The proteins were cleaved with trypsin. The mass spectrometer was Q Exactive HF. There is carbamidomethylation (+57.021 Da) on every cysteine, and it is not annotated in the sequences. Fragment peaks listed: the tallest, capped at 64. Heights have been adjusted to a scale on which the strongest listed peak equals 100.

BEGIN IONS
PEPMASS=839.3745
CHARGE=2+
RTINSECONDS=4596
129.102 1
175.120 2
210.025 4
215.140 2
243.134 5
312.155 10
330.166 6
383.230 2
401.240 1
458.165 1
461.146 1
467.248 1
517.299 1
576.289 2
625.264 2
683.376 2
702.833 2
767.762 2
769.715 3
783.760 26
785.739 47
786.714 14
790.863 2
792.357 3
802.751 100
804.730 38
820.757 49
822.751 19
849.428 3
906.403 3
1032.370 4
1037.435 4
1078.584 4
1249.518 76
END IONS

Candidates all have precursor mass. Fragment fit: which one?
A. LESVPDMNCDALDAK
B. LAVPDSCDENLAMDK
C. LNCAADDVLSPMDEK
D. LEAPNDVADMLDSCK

LESVPDMNCDALDAK, labeled A. b and y ions matched: 8 for A, 0 for B, 0 for C and 1 for D.

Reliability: very strong
Fragment ions: y5 at 517.299, y7 at 792.357, y8 at 906.403, y9 at 1037.435, y11 at 1249.518, y11++ at 625.264, b2 at 243.134, b3 at 330.166, y1-H2O at 129.102, b3-H2O at 312.155, a2 at 215.140, internal NCDA at 461.146